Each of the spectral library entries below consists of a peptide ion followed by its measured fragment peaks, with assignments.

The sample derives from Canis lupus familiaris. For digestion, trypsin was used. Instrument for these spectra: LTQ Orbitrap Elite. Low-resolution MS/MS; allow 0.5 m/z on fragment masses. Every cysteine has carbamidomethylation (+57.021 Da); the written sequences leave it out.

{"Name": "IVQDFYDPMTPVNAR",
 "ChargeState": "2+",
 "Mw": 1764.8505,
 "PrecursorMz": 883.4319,
 "ions": [[343.23,6,"y3-NH3+"],[380.82,6],[426.19,6],[428.18,12],[435.37,5],[456.29,6,"b4+"],[539.34,8,"y5-NH3+"],[556.25,100,"y5+"],[557.33,20,"y5+ 13C"],[558.38,7],[561.32,5],[575.39,6,"a5+"],[603.36,16,"b5+"],[604.30,8,"b5+ 13C"],[606.39,7],[638.37,6],[651.30,6],[653.40,5],[657.42,22,"y6+"],[669.22,13],[670.37,5],[764.92,5],[766.49,23,"b6+"],[767.32,9,"b6+ 13C"],[768.51,11,"y13-H2O++"],[777.33,20,"y13++"],[778.17,7],[781.64,6],[798.72,6],[831.29,5],[832.21,7],[834.10,7],[835.45,5],[841.32,14],[842.32,15],[848.56,12],[863.47,7,"b7-H2O+"],[864.55,7,"b7-NH3+"],[865.46,13],[866.46,7],[867.51,18,"y8-H2O+"],[868.60,11,"y8-H2O+ 13C"],[874.66,20,"precursor-H2O++"],[875.67,6],[998.41,9],[999.53,9],[1000.52,69,"y9+"],[1001.45,34,"y9+ 13C"],[1002.91,7],[1109.59,11,"b9+"],[1163.59,44,"y10+"],[1164.51,24,"y10+ 13C"],[1165.61,9],[1192.30,15],[1193.47,9],[1210.61,49,"b10+"],[1211.60,28,"b10+ 13C"],[1310.74,13,"y11+"],[1311.68,7,"y11+ 13C"],[1425.64,7,"y12+"],[1426.78,14],[1427.67,5],[1520.74,7,"b13+"],[1592.75,6]]}
P(correct): 99%